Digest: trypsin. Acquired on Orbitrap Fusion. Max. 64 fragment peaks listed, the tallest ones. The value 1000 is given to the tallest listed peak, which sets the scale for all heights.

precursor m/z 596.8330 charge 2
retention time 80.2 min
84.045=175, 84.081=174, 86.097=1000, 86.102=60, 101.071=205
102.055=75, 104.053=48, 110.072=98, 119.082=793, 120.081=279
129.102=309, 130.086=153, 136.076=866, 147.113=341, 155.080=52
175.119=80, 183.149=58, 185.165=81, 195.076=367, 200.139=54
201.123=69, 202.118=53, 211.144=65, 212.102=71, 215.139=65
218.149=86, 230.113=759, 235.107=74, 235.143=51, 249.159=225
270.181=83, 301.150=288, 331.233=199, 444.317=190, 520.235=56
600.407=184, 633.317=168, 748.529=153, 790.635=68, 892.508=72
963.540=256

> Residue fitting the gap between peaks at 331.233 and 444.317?
Gap of 113.084 observed, consistent with residue mass 113.084 for leucine or isoleucine (L/I).

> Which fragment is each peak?
147.113,y1
218.149,y2
331.233,y3
444.317,y4
600.407,y6
892.508,y8
963.540,y9
230.113,b2
301.150,b3
129.102,y1-H2O
130.086,y1-NH3
200.139,y2-H2O
201.123,y2-NH3
212.102,b2-H2O
202.118,a2
235.107,int. AY
270.181,int. GVI
84.045,E-H2O immonium
84.081,K-NH3 immonium
86.097,L/I immonium
101.071,Q immonium
102.055,E immonium
136.076,Y immonium

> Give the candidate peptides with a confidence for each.
TQAYEGVIIAK (confidence 0.99)